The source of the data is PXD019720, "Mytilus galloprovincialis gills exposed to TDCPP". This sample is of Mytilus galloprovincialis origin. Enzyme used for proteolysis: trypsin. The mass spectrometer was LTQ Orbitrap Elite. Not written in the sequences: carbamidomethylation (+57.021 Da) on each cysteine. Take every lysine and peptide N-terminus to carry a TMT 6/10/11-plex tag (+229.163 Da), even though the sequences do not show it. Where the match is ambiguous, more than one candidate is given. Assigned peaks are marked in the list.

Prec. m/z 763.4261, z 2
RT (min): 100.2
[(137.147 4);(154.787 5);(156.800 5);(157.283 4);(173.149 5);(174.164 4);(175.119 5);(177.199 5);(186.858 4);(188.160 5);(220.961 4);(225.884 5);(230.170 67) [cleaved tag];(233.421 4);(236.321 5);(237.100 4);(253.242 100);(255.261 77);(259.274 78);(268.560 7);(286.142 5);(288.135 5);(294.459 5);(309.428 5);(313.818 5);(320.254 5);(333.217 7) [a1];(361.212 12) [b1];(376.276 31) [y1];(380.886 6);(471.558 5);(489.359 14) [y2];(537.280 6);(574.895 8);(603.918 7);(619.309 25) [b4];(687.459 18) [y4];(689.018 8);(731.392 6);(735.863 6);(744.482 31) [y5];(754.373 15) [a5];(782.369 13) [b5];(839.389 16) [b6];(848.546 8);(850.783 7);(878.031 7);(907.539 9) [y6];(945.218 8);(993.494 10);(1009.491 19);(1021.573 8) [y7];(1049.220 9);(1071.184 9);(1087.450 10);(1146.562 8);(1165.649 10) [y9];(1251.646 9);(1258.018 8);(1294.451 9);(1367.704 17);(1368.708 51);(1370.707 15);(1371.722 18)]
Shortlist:
1. MGSNYGPTIK, 0.99
PTMs: only the fixed ones; Error: +0.0 ppm; Share of listed intensity explained: 30%; Cleavages seen: 7 of 9; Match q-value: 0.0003; Neutral mass: 1524.838 Da